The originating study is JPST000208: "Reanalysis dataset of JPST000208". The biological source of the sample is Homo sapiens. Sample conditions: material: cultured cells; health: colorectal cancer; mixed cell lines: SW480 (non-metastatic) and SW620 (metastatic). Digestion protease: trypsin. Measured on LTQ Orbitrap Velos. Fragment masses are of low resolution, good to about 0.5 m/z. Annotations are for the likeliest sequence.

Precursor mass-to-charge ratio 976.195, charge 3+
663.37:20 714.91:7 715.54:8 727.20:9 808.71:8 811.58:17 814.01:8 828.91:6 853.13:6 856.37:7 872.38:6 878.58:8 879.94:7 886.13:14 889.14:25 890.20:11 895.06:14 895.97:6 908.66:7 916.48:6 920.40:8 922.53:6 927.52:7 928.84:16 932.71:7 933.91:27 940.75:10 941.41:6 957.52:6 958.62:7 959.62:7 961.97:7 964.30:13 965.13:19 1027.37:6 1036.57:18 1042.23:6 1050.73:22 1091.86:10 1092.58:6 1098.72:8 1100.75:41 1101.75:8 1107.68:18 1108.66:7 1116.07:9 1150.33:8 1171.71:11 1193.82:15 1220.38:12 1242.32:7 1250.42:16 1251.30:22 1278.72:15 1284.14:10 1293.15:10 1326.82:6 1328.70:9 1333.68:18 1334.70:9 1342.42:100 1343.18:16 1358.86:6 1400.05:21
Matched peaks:
y8 958.62
y18 2+ 1036.57
y19 2+ +E 1100.75
y21 2+ +AD 1193.82
y25 2+ 1400.05
b7 727.20
b8 +E 856.37
b12 2+ 663.37
b15 2+ +PAQ 811.58
b17 2+ +SF 928.84
b19 2+ +LM 1050.73
b20 2+ +N 1107.68
b21 2+ +K 1171.71
b23 2+ +NQ 1293.15
b24 2+ +V 1342.42
b20-H2O 2+ 1098.72
Top hit: KGQLNADEISLRPAQSFLMNKNQVPK - 99%
PTMs: none | Molecular formula: C127H212N38O39S | Theoretical neutral mass: 2925.5495 Da | Intensity explained: 42% | Bond coverage: 13 of 25 | Taxon: Homo sapiens | Stretches of unproven order: G2-N5, A6-D7, I9-R12, P13-Q15, S16-F17, N22-Q23, P25-K26